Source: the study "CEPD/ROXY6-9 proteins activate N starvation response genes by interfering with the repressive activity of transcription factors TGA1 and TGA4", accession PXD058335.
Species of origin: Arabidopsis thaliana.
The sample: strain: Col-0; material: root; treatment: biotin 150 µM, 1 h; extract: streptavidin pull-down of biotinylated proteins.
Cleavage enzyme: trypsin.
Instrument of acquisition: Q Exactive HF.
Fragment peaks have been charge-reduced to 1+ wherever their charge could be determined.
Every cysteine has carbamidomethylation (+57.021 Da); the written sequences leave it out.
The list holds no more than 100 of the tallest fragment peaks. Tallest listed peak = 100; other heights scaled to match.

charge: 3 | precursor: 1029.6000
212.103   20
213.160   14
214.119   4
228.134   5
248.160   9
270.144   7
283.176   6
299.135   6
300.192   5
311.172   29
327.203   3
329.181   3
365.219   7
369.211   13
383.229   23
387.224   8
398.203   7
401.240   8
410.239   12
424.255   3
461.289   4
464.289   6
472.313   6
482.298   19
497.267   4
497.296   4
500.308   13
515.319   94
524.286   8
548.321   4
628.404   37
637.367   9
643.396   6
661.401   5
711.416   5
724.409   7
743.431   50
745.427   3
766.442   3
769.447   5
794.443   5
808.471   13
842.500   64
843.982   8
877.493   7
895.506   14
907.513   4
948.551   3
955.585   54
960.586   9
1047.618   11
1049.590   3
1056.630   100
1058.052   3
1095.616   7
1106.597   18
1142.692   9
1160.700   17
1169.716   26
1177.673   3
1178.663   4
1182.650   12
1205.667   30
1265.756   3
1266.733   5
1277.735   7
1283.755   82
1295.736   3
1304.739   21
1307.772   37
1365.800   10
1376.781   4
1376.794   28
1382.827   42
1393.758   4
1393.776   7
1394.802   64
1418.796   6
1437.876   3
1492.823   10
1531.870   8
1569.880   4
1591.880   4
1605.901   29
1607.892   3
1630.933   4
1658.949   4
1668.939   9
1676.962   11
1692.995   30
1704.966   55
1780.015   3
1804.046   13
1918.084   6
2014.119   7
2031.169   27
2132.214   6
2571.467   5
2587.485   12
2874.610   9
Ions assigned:
248.160: y2+ +TK
515.319: y5+ +PGL
628.404: y6+ +L
743.431: y7+ +D
842.500: y8+ +V
955.585: y9+ +L
1056.630: y10+ +T
1169.716: y11+ +L
1283.755: y12+ +N
1382.827: y13+ +V
1692.995: y16+ +PNV
1780.015: y17+ +S
2587.485: y24+
213.160: b2+ +VI
300.192: b3+ +S
401.240: b4+ +T
500.308: b5+ +V
424.255: b8++ +PIH
960.586: b9+ +L
1047.618: b10+ +S
1160.700: b11+ +I
1307.772: b12+ +F
1394.802: b13+ +S
1605.901: b15+ +PN
1704.966: b16+ +V
1804.046: b17+ +V
1918.084: b18+ +N
2031.169: b19+ +L
2132.214: b20+ +T
1265.756: y12-H2O+
1266.733: y12-NH3+
1365.800: y13-NH3+
383.229: b4-H2O+
482.298: b5-H2O+
1142.692: b11-H2O+
1376.794: b13-H2O+
794.443: b15-H2O++
843.982: b16-H2O++
1277.735: b24-H2O++
472.313: a5+
212.103: PN internal
214.119: NV internal
228.134: NL internal
299.135: SPN internal
311.172: PNV internal
327.203: VNL internal
329.181: NLT internal
369.211: PGLT internal
398.203: SPNV internal
410.239: PNVV internal
461.289: PIHL internal
524.286: PNVVN internal
548.321: PIHLS internal
637.367: PNVVNL internal
661.401: PIHLSI internal
Top candidate: VISTVPIHLSIFSPNVVNLTLVDLPGLTK - confident, 99%
Mods: none; Elemental formula: C144H240N34O40; Calculated mass: 3085.7791 Da; Error: -0.3 ppm; Intensity explained: 79%; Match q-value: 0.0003; Precursor neutral mass: 3085.778 Da